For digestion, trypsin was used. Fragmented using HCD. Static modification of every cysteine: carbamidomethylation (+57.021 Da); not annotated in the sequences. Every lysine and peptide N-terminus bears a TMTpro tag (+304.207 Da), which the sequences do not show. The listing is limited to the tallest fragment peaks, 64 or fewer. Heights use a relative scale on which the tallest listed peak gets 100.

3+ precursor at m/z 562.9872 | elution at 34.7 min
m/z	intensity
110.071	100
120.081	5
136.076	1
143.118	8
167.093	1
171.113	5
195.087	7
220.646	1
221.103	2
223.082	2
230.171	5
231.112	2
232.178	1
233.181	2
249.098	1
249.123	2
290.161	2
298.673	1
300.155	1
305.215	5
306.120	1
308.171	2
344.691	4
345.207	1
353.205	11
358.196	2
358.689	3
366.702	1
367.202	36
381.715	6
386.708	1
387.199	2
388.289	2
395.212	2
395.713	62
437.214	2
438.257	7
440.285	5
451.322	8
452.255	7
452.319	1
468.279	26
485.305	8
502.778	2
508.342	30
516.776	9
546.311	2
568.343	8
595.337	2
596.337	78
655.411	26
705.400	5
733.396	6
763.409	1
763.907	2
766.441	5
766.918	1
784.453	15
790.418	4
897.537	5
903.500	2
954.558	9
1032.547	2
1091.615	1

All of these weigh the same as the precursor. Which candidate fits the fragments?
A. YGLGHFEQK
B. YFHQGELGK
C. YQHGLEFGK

Option C, YQHGLEFGK. Matches among the b and y ions: 2 for A, 3 for B and 18 for C.

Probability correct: 99%
Matched peaks: H immonium 110.071 | F immonium 120.081 | Y immonium 136.076 | int. GL-CO 143.118 | int. HG-CO 167.093 | int. GL 171.113 | int. HG 195.087 | int. GLE 300.155 | intact tag 305.215 | int. HGL 308.171 | b3-H2O++ 358.196 | b3-NH3++ 358.689 | b3++ 367.202 | b4-H2O++ 386.708 | b4-NH3++ 387.199 | b4++ 395.713 | int. HGLE 437.214 | a1 440.285 | y1 451.322 | b5++ 452.255 | b1 468.279 | y2 508.342 | b6++ 516.776 | y7++ 546.311 | a2 568.343 | b2 596.337 | y3 655.411 | a3 705.400 | b3 733.396 | y4-H2O 766.441 | y4 784.453 | b4 790.418 | y5 897.537 | b5 903.500 | y6 954.558 | b6 1032.547 | y7 1091.615